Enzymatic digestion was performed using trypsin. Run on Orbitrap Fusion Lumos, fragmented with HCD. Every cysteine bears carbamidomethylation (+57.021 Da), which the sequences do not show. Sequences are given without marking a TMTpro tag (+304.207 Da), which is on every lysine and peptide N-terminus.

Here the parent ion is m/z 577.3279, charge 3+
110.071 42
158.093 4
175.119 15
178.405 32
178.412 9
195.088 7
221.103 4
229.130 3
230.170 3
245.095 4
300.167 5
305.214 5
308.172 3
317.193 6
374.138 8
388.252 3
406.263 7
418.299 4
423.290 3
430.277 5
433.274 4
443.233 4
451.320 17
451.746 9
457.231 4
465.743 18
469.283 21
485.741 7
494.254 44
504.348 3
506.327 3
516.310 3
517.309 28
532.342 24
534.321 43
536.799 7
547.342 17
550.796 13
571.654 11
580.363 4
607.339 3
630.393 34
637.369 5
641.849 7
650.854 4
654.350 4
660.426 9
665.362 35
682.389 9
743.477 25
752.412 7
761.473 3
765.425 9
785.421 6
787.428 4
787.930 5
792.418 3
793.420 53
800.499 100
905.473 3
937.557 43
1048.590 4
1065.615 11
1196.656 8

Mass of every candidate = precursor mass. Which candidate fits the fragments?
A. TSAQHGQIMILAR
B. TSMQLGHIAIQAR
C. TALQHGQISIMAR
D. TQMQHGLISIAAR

Pick D, TQMQHGLISIAAR. The b and y ions that match come to 2 for A, 2 for B, 2 for C and 20 for D.

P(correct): 99%
Peak assignments:
- y1 +R, 175.12
- y3 +AA, 317.19
- y4 +I, 430.28
- y5 +S, 517.31
- y6 +I, 630.39
- y7 +L, 743.48
- y8 +G, 800.50
- y9 +H, 937.56
- y9++, 469.28
- y10 +Q, 1065.62
- y11 +M, 1196.66
- b1 +T, 406.26
- b2 +Q, 534.32
- b3 +M, 665.36
- b4 +Q, 793.42
- b5++ +H, 465.74
- b6++ +G, 494.25
- b7++ +L, 550.80
- b8++ +I, 607.34
- b9++ +S, 650.85
- y1-NH3, 158.09
- y2-NH3, 229.13
- y3-NH3, 300.17
- y10-NH3, 1048.59
- y12-NH3++, 654.35
- b2-H2O, 516.31
- b5-NH3++, 457.23
- b6-NH3++, 485.74
- b9-H2O++, 641.85
- a2, 506.33
- a3, 637.37
- a4, 765.43
- p-NH3+++, 571.65
- internal HG, 195.09
- internal HGL, 308.17
- imm(H), 110.07
- cleaved tag, 305.21